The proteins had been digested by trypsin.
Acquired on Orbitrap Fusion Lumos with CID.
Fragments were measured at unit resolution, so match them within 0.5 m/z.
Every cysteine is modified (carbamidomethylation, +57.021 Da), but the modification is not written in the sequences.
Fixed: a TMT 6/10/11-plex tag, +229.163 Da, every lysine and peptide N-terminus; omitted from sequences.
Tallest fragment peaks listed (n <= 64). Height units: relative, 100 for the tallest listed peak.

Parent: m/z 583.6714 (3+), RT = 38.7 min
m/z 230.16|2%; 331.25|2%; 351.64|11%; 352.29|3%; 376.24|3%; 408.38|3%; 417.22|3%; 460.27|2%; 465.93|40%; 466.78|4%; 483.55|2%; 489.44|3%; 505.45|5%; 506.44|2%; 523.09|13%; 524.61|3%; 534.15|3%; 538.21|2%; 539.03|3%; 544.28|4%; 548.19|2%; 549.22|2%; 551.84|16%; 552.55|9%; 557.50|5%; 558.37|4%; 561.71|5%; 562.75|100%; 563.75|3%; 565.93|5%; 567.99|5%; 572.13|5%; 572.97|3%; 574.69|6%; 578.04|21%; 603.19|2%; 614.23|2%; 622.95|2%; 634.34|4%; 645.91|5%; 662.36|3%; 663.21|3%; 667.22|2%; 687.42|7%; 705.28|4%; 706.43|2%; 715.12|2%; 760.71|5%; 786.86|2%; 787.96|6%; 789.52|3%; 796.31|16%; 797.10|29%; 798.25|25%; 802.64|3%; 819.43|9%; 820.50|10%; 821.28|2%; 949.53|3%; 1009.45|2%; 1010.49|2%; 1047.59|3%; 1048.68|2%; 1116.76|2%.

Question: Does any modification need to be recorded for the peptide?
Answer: Nope.

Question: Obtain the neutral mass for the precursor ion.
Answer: It comes to 1747.992 Da, via (m/z − 1.00728) × 3.

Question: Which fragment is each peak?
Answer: y1+ +K at 376.24; y2+ +E at 505.45; y3+ +E at 634.34; y4+ +A at 705.28; y5+ +N at 819.43; y7+ +LD at 1047.59; b2++ +KD at 351.64; b3++ +L at 408.38; b4++ +D at 465.93; b5++ +N at 523.09; precursor-H2O+++ at 578.04; y2+ M+1 at 506.44; y4+ M+1 at 706.43; y7+ M+1 at 1048.68

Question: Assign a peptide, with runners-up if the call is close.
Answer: KDLDNAEEK
Probability: 0.99

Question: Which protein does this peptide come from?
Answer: Rab GTPase-activating protein 1 (RABGAP1, Q9Y3P9), residues 872 to 880.